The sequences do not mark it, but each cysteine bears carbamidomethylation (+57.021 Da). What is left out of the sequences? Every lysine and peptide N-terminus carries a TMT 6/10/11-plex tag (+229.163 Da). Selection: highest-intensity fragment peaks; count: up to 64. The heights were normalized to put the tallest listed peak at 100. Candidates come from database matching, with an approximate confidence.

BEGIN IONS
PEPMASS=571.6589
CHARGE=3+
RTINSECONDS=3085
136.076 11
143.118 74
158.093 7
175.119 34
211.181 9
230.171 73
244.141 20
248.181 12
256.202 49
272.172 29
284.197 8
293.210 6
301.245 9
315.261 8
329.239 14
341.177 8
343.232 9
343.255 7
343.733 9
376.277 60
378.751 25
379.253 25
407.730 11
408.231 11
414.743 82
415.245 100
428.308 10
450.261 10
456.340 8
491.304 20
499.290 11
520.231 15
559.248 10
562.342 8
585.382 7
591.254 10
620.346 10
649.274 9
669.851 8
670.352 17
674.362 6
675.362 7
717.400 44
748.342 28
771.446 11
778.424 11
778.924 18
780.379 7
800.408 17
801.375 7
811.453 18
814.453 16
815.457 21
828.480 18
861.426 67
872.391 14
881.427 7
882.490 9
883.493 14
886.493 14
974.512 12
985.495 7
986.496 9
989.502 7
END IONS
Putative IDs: {"VVREDAPPEDK": "near certain"}
Mods: only the fixed ones; Calculated monoisotopic mass: 1711.9510 Da; Error: +2.2 ppm; Explained intensity: 34%; Bonds covered: 8 of 10; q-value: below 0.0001; Protein: Phosphatidate cytidylyltransferase 2 (Cds2, Q99L43); Location: 8-18; Measured neutral mass: 1711.955 Da
Assigned peaks: 230.17 -> intact tag, 284.20 -> b(3)-NH3++, 301.25 -> a(1), 329.24 -> b(1), 376.28 -> y(1), 407.73 -> y(5)++, 408.23 -> y(5)++ M+1, 414.74 -> b(5)++, 428.31 -> b(2), 450.26 -> b(6)++, 491.30 -> y(2), 620.35 -> y(3), 717.40 -> y(4), 811.45 -> b(5)-NH3, 814.45 -> y(5), 828.48 -> b(5), 882.49 -> b(6)-NH3

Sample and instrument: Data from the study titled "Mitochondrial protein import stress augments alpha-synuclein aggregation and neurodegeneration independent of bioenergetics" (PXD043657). The sample under study is from Mus musculus. Recorded for this sample: material: spinal cord, Triton X-100 insoluble fraction; extract: 0.5% Triton X-100 insoluble fraction. Digestion of the proteins employed trypsin. Source instrument: Orbitrap Fusion Lumos.